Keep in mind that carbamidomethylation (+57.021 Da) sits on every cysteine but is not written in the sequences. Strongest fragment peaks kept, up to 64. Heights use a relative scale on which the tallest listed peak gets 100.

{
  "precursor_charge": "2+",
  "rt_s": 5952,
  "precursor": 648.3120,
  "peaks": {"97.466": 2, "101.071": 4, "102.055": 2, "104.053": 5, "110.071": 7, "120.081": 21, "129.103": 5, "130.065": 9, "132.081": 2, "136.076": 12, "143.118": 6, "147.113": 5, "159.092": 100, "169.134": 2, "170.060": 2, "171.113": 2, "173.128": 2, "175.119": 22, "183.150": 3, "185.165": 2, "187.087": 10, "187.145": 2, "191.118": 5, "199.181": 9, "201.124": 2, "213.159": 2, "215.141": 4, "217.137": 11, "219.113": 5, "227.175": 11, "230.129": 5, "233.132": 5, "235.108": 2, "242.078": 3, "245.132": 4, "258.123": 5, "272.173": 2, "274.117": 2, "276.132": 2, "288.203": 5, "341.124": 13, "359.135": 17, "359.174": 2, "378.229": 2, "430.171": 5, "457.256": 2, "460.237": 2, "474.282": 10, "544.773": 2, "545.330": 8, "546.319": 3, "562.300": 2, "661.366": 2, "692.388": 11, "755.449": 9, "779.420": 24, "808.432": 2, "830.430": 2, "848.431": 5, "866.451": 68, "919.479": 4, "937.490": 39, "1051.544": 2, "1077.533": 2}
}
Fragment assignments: {"y1 +R": 175.119, "y2 +L": 288.203, "y3 +W": 474.282, "y5 +FA": 692.388, "y6 +S": 779.420, "y7 +S": 866.451, "y8 +A": 937.490, "b3 +GDW": 359.135, "b4 +A": 430.171, "y3-17": 457.256, "y8-18": 919.479, "b3-18": 341.124, "internal FA-28": 191.118, "internal FA": 219.113, "internal WA-28": 230.129, "internal SF": 235.108, "internal WA": 258.123, "immonium F": 120.081, "immonium W": 159.092}
Putative IDs:
  GDWASSFAWLR (near certain, 99%)
PTMs: none | Elemental formula: C61H82N16O16 | Monoisotopic mass: 1294.6095 Da | Share of listed intensity explained: 66% | Neutral mass: 1294.609 Da | Residues the ladder does not order: G1-W3, F7-A8

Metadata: The sample was sourced from Methylocystis hydrogenophila. The protease here was trypsin. Instrument | Q Exactive.